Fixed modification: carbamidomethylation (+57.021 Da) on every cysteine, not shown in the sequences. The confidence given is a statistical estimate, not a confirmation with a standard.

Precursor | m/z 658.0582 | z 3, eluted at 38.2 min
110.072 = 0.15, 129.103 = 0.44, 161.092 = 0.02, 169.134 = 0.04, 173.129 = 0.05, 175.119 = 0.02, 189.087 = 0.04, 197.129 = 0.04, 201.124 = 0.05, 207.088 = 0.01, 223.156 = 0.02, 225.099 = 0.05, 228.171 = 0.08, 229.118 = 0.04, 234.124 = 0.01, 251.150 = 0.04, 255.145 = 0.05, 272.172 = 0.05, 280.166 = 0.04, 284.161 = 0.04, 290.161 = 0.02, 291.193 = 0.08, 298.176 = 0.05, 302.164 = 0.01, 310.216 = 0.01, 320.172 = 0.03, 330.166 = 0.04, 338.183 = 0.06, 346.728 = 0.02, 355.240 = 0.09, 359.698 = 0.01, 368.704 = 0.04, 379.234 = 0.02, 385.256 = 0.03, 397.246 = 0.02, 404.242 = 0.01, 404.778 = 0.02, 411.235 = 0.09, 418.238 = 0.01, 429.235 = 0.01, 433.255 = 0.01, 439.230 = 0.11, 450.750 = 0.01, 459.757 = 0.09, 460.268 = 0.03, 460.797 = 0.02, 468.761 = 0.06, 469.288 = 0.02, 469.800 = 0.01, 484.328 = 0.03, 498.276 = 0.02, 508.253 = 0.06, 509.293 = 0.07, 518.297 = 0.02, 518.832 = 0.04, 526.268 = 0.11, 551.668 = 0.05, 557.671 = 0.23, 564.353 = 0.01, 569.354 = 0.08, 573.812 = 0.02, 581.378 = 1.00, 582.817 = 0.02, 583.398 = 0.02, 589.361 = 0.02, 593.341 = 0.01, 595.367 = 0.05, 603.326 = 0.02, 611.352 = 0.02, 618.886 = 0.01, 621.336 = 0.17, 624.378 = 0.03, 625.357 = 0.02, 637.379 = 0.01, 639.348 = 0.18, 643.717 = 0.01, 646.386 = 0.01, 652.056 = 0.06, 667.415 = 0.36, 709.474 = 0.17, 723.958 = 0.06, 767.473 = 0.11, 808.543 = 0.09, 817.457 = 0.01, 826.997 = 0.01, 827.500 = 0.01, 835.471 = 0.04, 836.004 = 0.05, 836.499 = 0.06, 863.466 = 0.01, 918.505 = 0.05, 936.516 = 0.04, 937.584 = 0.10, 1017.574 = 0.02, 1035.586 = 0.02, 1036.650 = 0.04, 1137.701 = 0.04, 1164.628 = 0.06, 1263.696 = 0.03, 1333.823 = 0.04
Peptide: TSLHSIPVTVEVKPVLPR (prob. 99%)
Mods: none; Molecular formula: C90H154N24O25; Calculated monoisotopic mass: 1971.1517 Da; Mass error: +0.5 ppm; Bonds covered: 17 of 17; Order not shown by the fragments: none
What each peak is:
y1: 175.119
y2: 272.172
y3: 385.256
y4: 484.328
y5: 581.378
y5 2+: 291.193
y6: 709.474
y6 2+: 355.240
y7: 808.543
y7 2+: 404.778
y8: 937.584
y9: 1036.650
y9 2+: 518.832
y10: 1137.701
y10 2+: 569.354
y11 2+: 618.886
y12: 1333.823
y12 2+: 667.415
y13 2+: 723.958
y14 2+: 767.473
y15 2+: 836.004
y15 3+: 557.671
y16 3+: 595.367
y17 3+: 624.378
b2: 189.087
b4: 439.230
b5: 526.268
b6: 639.348
b7 2+: 368.704
b8: 835.471
b8 2+: 418.238
b9: 936.516
b9 2+: 468.761
b10: 1035.586
b10 2+: 518.297
b11: 1164.628
b11 2+: 582.817
b12: 1263.696
y2-NH3: 255.145
y5-NH3: 564.353
y6-NH3 2+: 346.728
y15-H2O 2+: 826.997
b3-H2O: 284.161
b5-H2O: 508.253
b6-H2O: 621.336
b7-H2O 2+: 359.698
b8-H2O: 817.457
b9-H2O: 918.505
b9-H2O 2+: 459.757
b10-H2O: 1017.574
b10-H2O 2+: 509.293
b11-H2O 2+: 573.812
a2: 161.092
a4: 411.235
a6: 611.352
p-H2O 3+: 652.056
PV-CO internal: 169.134
SL-CO internal: 173.129
PV internal: 197.129
SL internal: 201.124
HS-H2O internal: 207.088
LH-CO internal: 223.156
HS internal: 225.099
VK internal: 228.171
VE internal: 229.118
LH internal: 251.150
SIP-H2O internal: 280.166
SIP internal: 298.176
IPV internal: 310.216
SLH-H2O internal: 320.172
TVE internal: 330.166
SLH internal: 338.183
SIPV internal: 397.246
VTVE internal: 429.235
PVTVEV internal: 625.357
Imm-H: 110.072
y15-H2O 2+ isotope: 827.500
y15 2+ isotope: 836.499

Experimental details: The sample: run type: standard. Note that fragmentation was by HCD. Origin: chemical peptide synthesis.